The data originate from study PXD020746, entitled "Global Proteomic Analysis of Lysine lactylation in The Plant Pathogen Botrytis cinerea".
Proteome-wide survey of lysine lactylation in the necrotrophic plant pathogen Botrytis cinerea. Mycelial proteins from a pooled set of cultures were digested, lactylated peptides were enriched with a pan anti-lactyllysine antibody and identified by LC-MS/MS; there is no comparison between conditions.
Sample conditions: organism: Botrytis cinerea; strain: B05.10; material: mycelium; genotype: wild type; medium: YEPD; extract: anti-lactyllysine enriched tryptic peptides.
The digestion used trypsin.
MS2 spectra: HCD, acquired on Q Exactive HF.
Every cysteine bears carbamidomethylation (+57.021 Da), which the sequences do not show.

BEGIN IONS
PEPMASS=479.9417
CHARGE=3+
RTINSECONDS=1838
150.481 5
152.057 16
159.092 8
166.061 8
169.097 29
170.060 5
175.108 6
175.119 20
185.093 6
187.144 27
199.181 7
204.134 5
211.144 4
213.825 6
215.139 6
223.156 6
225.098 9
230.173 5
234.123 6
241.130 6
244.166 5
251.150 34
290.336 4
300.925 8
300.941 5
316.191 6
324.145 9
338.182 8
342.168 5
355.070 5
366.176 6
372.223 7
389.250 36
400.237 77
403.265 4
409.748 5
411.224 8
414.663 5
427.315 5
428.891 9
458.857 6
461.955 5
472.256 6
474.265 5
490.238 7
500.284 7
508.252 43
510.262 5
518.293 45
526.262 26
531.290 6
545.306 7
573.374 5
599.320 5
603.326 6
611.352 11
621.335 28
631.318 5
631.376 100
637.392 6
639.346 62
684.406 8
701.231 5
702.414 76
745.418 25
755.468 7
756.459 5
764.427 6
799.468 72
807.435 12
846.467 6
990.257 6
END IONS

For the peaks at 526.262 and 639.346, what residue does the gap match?
The interval measures 113.084 and matches leucine or isoleucine (L/I), residue mass 113.084.

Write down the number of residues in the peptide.
12 residues.

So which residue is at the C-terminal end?
Residue: arginine (R).

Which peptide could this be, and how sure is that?
IHSTSLPALEK[hydroxyisobutyryl]R
Reliability: fairly high, 90%

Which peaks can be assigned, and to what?
175.12 → y1
389.25 → y2
518.29 → y3
631.38 → y4
316.19 → y4²⁺
702.41 → y5
799.47 → y6
400.24 → y6²⁺
251.15 → b2
338.18 → b3
526.26 → b5
639.35 → b6
807.44 → b8
372.22 → y2-NH3
500.28 → y3-H2O
684.41 → y5-H2O
508.25 → b5-H2O
621.34 → b6-H2O
223.16 → a2
611.35 → a6
474.27 → precursor-NH3³⁺
169.10 → internal PA
211.14 → internal LP
225.10 → internal HS
411.22 → internal PALE

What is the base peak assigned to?
Ion: y4. m/z: 631.376. Corresponds to the last 4 residues (LEKR), charge 1+.